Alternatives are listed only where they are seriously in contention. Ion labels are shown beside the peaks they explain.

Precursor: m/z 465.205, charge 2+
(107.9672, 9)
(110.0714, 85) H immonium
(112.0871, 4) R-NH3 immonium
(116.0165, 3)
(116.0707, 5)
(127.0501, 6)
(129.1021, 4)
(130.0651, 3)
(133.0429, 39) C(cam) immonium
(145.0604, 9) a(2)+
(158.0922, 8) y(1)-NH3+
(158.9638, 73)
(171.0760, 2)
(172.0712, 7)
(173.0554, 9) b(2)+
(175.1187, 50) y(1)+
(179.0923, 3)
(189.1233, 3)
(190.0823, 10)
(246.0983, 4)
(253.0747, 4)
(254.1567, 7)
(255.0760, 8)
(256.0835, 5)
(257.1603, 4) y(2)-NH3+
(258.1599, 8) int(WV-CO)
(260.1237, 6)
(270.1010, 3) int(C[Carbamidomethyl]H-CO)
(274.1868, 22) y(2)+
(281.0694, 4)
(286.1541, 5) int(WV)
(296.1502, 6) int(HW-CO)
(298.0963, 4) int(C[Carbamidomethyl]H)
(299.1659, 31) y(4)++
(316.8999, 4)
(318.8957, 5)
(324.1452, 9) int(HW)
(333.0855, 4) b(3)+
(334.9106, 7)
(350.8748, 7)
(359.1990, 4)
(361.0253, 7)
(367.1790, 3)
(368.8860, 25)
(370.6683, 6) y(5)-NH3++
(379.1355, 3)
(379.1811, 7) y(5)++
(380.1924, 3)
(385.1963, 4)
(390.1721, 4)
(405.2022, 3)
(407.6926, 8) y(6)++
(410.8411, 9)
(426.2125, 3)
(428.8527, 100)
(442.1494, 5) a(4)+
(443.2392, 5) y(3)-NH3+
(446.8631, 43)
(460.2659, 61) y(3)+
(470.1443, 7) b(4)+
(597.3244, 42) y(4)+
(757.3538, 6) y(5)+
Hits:
- DGC[Carbamidomethyl]HWVR - 99%
Monoisotopic mass: 928.3974 Da
Matched intensity: 53%
Backbone bonds with an ion: 6 of 6
Protein: Pro-epidermal growth factor (Egf, P07522)
Location: 967-973
Organism: Rattus norvegicus

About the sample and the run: This one is from Rattus norvegicus. Recorded for this sample: method: nanoLC-MS/MS, data-dependent acquisition, label-free. Enzyme used for proteolysis: trypsin.